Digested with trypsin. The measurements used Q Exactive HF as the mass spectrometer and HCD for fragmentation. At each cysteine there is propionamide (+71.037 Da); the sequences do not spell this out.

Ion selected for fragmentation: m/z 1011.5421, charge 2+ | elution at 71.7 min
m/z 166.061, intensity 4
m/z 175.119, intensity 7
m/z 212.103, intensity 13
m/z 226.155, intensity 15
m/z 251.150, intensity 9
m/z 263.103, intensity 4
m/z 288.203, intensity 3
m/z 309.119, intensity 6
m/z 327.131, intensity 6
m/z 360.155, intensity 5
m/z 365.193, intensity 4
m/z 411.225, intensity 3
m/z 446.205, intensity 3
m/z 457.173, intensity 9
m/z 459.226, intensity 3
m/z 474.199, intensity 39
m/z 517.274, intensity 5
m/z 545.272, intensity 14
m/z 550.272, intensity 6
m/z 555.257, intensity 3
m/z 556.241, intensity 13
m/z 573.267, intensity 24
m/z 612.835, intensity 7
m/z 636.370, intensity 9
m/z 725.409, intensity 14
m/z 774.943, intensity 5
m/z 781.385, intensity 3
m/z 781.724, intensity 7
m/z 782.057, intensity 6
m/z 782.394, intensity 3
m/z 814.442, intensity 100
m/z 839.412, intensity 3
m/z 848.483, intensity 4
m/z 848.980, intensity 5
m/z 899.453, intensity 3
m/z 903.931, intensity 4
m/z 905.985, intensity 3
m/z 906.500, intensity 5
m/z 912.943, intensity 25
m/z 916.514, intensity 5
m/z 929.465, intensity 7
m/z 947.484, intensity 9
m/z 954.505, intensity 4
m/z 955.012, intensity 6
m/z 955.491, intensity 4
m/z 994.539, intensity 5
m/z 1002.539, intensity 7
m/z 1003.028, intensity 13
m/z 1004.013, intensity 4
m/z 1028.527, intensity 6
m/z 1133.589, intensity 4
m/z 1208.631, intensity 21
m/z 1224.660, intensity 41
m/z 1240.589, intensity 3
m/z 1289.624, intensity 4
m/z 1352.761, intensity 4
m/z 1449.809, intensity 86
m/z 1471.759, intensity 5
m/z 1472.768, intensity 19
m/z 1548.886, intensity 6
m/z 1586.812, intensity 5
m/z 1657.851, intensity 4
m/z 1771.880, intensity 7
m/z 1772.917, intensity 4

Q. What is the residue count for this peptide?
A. The peptide has 19 residues.

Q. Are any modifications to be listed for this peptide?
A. No, nothing to report.

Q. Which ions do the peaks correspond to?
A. 175.12 [y(1)], 212.10 [b(2)], 226.16 [PK internal], 263.10 [DF internal], 309.12 [b(3)-H2O], 327.13 [b(3)], 360.16 [PDF internal], 411.23 [PVVD internal], 446.21 [a(4)], 457.17 [b(4)-NH3], 459.23 [PDFV internal], 474.20 [b(4)], 517.27 [y(5)], 545.27 [a(5)], 555.26 [b(5)-H2O], 556.24 [b(5)-NH3], 573.27 [b(5)], 612.84 [y(12)++], 636.37 [PKPVVD internal], 725.41 [y(14)++], 774.94 [y(15)++], 781.39 [b(7)-NH3], 814.44 [y(8)], 848.48 [y(16)++], 848.98 [y(16)++ iso1], 905.99 [y(17)++], 929.47 [y(9)], 954.51 [y(18)++], 955.01 [y(18)++ iso1], 994.54 [b(9)], 1002.54 [prec-H2O++], 1003.03 [prec-NH3++], 1028.53 [y(10)], 1208.63 [b(11)], 1224.66 [y(12)], 1352.76 [y(13)], 1449.81 [y(14)], 1548.89 [y(15)]

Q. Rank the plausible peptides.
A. NPDFVPKPVVDPSIAPSSR
Assignment confidence: very strong
Next best: none in contention

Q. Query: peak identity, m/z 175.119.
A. The signal at m/z 175.119 corresponds to y(1), namely the last residue (R), charge 1+.

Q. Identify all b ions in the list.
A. b2, b3, b4, b5, b9 and b11.